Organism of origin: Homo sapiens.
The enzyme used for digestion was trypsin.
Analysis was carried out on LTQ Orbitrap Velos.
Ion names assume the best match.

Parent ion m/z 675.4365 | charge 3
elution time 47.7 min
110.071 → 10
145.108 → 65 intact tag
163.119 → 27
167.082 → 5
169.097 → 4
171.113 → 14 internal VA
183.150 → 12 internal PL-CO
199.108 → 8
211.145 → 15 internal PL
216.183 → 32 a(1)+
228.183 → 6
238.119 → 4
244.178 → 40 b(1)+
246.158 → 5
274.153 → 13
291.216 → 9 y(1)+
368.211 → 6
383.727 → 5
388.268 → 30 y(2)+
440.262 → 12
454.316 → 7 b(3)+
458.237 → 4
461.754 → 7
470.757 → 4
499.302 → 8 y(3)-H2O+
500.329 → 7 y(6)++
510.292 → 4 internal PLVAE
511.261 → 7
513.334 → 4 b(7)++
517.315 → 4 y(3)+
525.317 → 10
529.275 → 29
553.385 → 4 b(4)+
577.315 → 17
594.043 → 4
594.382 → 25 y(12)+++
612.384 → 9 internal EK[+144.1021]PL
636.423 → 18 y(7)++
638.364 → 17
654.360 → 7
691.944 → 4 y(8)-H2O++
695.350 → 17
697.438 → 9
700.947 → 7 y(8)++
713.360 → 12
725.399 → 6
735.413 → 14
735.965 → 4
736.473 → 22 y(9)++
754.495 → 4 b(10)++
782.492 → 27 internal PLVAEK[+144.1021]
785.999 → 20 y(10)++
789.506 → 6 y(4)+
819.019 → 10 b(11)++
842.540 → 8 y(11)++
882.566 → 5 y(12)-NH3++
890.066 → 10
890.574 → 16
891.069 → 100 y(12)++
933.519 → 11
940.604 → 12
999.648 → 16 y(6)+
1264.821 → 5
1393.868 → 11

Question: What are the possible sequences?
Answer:
- [+144.1021]-VPLVAEK[+144.1021]PLK[+144.1021]EPK[+144.1021] - 0.99